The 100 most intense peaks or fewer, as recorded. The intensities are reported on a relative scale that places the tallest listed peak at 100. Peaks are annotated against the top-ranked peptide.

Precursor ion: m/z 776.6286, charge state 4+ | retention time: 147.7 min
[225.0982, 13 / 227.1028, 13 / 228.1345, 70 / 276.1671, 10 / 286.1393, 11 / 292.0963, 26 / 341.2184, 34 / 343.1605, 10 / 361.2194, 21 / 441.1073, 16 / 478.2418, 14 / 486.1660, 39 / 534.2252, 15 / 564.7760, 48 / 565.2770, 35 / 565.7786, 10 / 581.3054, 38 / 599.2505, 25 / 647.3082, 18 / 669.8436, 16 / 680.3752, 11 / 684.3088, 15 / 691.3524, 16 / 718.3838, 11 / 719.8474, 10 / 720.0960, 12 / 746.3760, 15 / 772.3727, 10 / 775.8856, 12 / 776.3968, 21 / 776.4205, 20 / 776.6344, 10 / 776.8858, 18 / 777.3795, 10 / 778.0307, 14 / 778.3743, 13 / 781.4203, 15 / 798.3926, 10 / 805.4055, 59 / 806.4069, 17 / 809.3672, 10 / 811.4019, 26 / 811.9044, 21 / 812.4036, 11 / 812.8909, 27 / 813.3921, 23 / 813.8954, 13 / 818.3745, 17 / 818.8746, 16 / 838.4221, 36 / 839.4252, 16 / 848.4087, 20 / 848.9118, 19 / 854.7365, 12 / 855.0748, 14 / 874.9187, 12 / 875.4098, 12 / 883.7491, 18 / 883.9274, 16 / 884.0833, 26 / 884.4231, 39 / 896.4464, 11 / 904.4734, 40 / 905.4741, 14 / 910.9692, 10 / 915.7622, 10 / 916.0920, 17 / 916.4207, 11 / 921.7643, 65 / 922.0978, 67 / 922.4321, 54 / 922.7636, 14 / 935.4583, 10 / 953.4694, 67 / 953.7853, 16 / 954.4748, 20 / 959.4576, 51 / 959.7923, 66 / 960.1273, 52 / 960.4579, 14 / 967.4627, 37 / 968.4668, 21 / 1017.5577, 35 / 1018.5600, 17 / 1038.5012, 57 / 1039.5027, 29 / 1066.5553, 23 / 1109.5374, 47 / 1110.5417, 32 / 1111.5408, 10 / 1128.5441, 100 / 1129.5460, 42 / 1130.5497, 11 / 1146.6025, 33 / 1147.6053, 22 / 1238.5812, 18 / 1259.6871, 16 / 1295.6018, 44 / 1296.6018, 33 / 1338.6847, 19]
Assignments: 684.3088 = y5, 1128.5441 = y9, 564.7760 = y9++, 1338.6847 = y11, 669.8436 = y11++, 811.4019 = y14++, 910.9692 = y16++, 854.7365 = y22+++, 883.7491 = y23+++, 921.7643 = y24+++, 959.4576 = y25+++, 719.8474 = y25++++, 228.1345 = b2, 341.2184 = b3, 772.3727 = precursor-NH3++++, 565.2770 = y9++ isotope, 565.7786 = y9++ 2nd isotope, 720.0960 = y25++++ isotope, 811.9044 = y14++ isotope, 812.4036 = y14++ 2nd isotope, 855.0748 = y22+++ isotope, 884.0833 = y23+++ isotope, 884.4231 = y23+++ 2nd isotope, 922.0978 = y24+++ isotope, 922.4321 = y24+++ 2nd isotope, 922.7636 = y24+++ 3rd isotope, 959.7923 = y25+++ isotope, 960.1273 = y25+++ 2nd isotope, 960.4579 = y25+++ 3rd isotope, 1129.5460 = y9 isotope, 1130.5497 = y9 2nd isotope
Sequence: NLINSSWSDHEAKPGEPIPFSIHEQDR
Probability correct: 99%
Theoretical neutral mass: 3102.4795 Da | Precursor mass error: +1.9 ppm | Intensity explained: 40% | Bond coverage: 9 of 26 | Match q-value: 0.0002 | Organism: Drosophila melanogaster | Observed mass: 3102.485 Da

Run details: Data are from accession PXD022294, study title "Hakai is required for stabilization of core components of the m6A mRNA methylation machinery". Sample origin: Drosophila melanogaster. Sample conditions: strain: S2R+; material: cells; genotype: control knockdown (lacZ dsRNA). The peptides come from proteins digested with trypsin. Peptides were fragmented with HCD and the spectra were recorded on Q Exactive Plus.